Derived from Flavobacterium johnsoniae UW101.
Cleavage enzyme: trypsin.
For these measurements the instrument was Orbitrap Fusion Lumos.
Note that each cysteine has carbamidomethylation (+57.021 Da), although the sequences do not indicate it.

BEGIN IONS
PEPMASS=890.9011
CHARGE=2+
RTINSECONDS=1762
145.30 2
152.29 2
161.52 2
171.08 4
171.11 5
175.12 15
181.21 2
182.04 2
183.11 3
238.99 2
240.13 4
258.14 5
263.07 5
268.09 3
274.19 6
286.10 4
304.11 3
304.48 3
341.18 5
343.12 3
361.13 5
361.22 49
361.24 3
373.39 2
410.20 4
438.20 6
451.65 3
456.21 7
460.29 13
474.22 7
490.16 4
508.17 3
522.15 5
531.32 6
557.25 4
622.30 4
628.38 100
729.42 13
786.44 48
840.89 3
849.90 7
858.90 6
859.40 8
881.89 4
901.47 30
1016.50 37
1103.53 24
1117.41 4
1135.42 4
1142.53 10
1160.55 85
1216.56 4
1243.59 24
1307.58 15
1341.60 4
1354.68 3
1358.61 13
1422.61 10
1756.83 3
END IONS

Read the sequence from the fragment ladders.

A neutral mass of 1779.788 Da follows from the precursor at m/z 890.9011 with charge 2+.

y-ion series, C-terminus onward, starting at 19.018 (water plus a proton):
y1 175.12: +156.10 = R
y2 274.19: +99.07 = V
y3 361.22: +87.03 = S
y4 460.29: +99.07 = V
y5 531.32: +71.03 = A
y6 628.38: +97.06 = P
y7 729.42: +101.04 = T
y8 786.44: +57.02 = G
y9 901.47: +115.03 = D
y10 1016.50: +115.03 = D
y11 1103.53: +87.03 = S
y12 1160.55: +57.02 = G
y13 1307.58: +147.03 = M(+15.99)
y14 1422.61: +115.03 = D
Last y -> MH+ (whole peptide): 358.18 = a stretch that the mass alone does not identify

Stepping through the b ions from the N-terminus, beginning from a proton (1.007):
b2 171.11: +170.10 = maybe A + V, or G + L/I; order not shown
b3 258.14: +87.03 = S
b5 474.22: +216.08 = maybe D + T, or E + S; order not shown

From b 258.14, y 1422.61 and the neutral mass: 101.05 = T

Reading, N- to C-terminus: (170.10 Da)STDM[Oxidation]GSDDGTPAVSVR (unresolved stretches are given as masses).

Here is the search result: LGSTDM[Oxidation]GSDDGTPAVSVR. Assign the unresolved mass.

170.10 Da is LG, whose residues add up to 170.106.
The whole peptide comes to 1779.795 Da, against 1779.788 measured.

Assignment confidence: 0.99
Identified fragments: 175.12 (y1 +R), 274.19 (y2 +V), 361.22 (y3 +S), 460.29 (y4 +V), 531.32 (y5 +A), 628.38 (y6 +P), 729.42 (y7 +T), 786.44 (y8 +G), 901.47 (y9 +D), 1016.50 (y10 +D), 1103.53 (y11 +S), 1160.55 (y12 +G), 1307.58 (y13 +M[Oxidation]), 1422.61 (y14 +D), 171.11 (b2 +LG), 258.14 (b3 +S), 474.22 (b5 +TD), 1142.53 (y12-H2O), 1243.59 (y13-CH4SO), 1358.61 (y14-CH4SO), 240.13 (b3-H2O), 341.18 (b4-H2O), 456.21 (b5-H2O), 557.25 (b6-CH4SO), 1135.42 (b12-H2O), 858.90 (prec-CH4SO(2+)), 881.89 (prec-H2O(2+)), 263.07 (internal DM[Oxidation]), 286.10 (internal STD-H2O), 304.11 (internal STD), 361.13 (internal GSTD), 859.40 (prec-CH4SO(2+) M+1)